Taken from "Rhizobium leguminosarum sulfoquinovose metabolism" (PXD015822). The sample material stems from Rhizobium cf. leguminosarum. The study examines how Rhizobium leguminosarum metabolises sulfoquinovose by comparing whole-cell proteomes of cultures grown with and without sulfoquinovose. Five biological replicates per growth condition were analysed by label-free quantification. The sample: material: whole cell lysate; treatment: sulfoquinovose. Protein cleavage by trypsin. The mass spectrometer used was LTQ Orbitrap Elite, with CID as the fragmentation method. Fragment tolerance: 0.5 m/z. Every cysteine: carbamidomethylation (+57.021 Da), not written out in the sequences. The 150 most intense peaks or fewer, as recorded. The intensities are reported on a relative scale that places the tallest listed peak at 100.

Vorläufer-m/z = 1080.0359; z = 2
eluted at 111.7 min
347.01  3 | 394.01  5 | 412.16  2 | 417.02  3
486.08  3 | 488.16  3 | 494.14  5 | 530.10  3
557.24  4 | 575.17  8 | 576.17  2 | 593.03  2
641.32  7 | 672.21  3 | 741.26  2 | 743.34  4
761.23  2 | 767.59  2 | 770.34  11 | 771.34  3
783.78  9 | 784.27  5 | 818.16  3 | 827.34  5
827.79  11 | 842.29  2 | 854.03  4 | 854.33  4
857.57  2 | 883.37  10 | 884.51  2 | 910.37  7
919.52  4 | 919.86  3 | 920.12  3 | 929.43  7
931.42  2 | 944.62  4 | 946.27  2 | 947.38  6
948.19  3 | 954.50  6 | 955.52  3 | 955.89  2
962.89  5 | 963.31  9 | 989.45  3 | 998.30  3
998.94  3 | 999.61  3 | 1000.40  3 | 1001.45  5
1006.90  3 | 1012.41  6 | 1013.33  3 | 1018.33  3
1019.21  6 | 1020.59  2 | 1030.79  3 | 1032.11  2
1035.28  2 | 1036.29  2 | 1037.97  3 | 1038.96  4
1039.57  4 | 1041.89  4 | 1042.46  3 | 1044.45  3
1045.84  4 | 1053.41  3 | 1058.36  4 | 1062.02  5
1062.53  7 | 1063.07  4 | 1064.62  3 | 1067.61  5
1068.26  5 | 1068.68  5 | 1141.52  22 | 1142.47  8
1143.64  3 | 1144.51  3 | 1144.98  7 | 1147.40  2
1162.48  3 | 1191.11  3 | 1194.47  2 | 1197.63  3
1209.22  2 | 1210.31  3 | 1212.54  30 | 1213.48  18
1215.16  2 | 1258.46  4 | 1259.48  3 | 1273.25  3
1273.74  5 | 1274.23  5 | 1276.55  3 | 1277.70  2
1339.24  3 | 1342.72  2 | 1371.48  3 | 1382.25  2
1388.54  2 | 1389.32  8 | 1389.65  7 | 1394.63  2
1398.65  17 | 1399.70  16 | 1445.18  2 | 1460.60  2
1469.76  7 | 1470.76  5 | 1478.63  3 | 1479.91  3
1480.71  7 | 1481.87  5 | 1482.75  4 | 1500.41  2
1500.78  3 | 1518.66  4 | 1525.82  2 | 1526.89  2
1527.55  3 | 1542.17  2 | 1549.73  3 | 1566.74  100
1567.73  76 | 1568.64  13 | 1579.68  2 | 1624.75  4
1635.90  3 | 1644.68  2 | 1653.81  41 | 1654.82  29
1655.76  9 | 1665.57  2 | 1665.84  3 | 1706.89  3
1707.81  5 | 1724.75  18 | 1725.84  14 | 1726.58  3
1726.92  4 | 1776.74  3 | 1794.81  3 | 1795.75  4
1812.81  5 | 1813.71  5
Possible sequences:
  AYSIASPAWAEELEFFSIK, high
Monoisotopic mass: 2158.0623 Da; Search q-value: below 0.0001; Observed mass: 2158.057 Da
Fragment ions: 488.16 b5-H2O+ | 575.17 b6-H2O+ | 576.17 b6-H2O+ 13C | 641.32 y5+ | 672.21 b7-H2O+ | 743.34 b8-H2O+ | 761.23 b8+ | 770.34 y6+ | 771.34 y6+ 13C | 783.78 y13++ | 827.79 y14++ | 883.37 y7+ | 884.51 y7+ 13C | 929.43 b9-H2O+ | 947.38 b9+ | 948.19 b9+ 13C | 963.31 y17++ | 1000.40 b10-H2O+ | 1012.41 y8+ | 1013.33 y8+ 13C | 1141.52 y9+ | 1142.47 y9+ 13C | 1147.40 b11+ | 1212.54 y10+ | 1213.48 y10+ 13C | 1276.55 b12+ | 1277.70 b12+ 13C | 1389.65 b13+ | 1398.65 y11+ | 1399.70 y11+ 13C | 1469.76 y12+ | 1470.76 y12+ 13C | 1518.66 b14+ | 1549.73 y13-NH3+ | 1566.74 y13+ | 1567.73 y13+ 13C | 1653.81 y14+ | 1654.82 y14+ 13C | 1707.81 y15-NH3+ | 1724.75 y15+ | 1725.84 y15+ 13C | 1794.81 b16-H2O+ | 1812.81 b16+ | 1813.71 b16+ 13C